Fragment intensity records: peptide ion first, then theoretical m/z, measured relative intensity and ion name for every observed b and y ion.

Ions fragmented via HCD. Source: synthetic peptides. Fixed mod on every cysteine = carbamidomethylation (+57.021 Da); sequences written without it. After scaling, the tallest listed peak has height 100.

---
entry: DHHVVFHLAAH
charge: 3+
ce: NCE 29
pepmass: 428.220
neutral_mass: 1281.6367
mz: [156.077,195.580,206.121,227.114,245.114,253.093,274.651,294.648,298.151,348.185,368.182,390.152,397.719,411.235,436.712,447.253,489.220,493.254,515.783,528.772,548.294,564.291,584.312,588.289,695.362,735.357,794.431,872.416,893.499]
intensity: [100.0,0.4,0.6,27.3,1.7,80.0,40.2,3.0,30.3,16.7,1.1,26.5,6.1,41.8,16.1,11.0,17.9,6.1,23.9,4.7,12.9,2.0,0.2,12.9,7.5,7.4,7.8,1.3,2.4]
ann: ["y1","b3²⁺","y4²⁺","y2","b4²⁺","b2","y5²⁺","b5²⁺","y3","y6²⁺","b6²⁺","b3","y7²⁺","y4","b7²⁺","y8²⁺","b4","b8²⁺","y9²⁺","b9²⁺","y5","b10²⁺","y10²⁺","b5","y6","b6","y7","b7","y8"]

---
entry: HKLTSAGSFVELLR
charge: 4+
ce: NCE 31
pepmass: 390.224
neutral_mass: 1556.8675
mz: [175.119,266.161,288.203,391.711,401.287,530.330,629.398,782.416,929.484]
intensity: [55.7,11.6,38.0,6.4,52.0,100.0,5.2,19.8,5.3]
ann: ["y1","b2","y2","b8²⁺","y3","y4","y5","b8","b9"]

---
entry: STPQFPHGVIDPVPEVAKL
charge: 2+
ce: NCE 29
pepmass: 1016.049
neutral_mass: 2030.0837
mz: [260.197,331.234,414.198,430.302,561.267,656.398,687.393,688.354,735.919,795.378,801.402,809.454,852.519,922.009,951.468,967.546,972.533,1064.552,1080.630,1179.579,1236.720,1375.700,1470.832,1617.900,1700.864]
intensity: [47.4,25.7,11.7,17.4,15.3,100.0,5.1,6.6,27.2,9.4,10.0,13.4,69.2,82.0,17.6,13.7,7.4,12.4,13.5,68.8,22.3,60.4,63.0,8.9,6.7]
ann: ["y2","y3","b4","y4","b5","y6","y13²⁺","b13²⁺","y14²⁺","b7","b15²⁺","y15²⁺","y8","y17²⁺","b9","y9","y18²⁺","b10","y10","b11","y12","b13","y14","y15","b16"]

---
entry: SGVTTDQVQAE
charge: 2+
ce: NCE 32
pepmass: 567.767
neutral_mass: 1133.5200
mz: [145.061,148.060,219.098,244.129,345.177,347.156,561.251,689.310,788.378,916.437]
intensity: [3.4,100.0,54.2,10.1,9.7,10.8,5.4,13.9,11.0,3.1]
ann: ["b2","y1","y2","b3","b4","y3","b6","y6","b8","b9"]